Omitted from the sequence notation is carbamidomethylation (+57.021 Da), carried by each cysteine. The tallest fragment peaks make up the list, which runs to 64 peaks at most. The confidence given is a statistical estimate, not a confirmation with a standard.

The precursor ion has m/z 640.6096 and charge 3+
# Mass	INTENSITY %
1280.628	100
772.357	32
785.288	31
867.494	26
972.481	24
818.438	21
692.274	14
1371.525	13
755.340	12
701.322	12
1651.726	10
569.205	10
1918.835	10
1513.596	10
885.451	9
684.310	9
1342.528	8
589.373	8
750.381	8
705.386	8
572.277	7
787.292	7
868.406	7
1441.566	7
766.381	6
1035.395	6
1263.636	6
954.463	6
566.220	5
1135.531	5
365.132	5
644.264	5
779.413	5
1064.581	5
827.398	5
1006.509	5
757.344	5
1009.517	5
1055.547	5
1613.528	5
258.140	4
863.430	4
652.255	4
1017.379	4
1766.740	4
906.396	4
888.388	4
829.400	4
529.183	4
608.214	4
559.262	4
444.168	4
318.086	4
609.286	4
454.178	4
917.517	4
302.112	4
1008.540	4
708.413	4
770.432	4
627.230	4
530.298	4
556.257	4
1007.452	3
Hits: {"HMNADTDYSIAEAAFNK with a sodium ion in place of a proton (+21.982 Da); the site is not settled": "90%"}
Taxon: Escherichia coli; Measured neutral mass: 1918.807 Da
Fragment matches:
y7	772.36
b7	785.29
y9	972.48
y7-NH3	755.34
y6	701.32
y15	1651.73
b5	569.21
y8	885.45
y8-NH3	868.41
b13	1441.57
b9	1035.40
y9-H2O	954.46
b10-NH3++	566.22
y10	1135.53
b3-H2O	365.13
b6-H2O	652.26
b9-H2O	1017.38
y10-H2O++	559.26
b4	454.18

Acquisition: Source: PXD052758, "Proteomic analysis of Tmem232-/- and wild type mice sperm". Sampled organism(s): Mus musculus. Recorded for this sample: material: sperm from caudal epididymis; time: 8 weeks old; multiplexed genotypes: Tmem232 knockout and wild type. Proteins were digested with trypsin. Acquisition was done on timsTOF Pro. Fragment m/z values are singly charged equivalents where a charge could be assigned, and as recorded otherwise.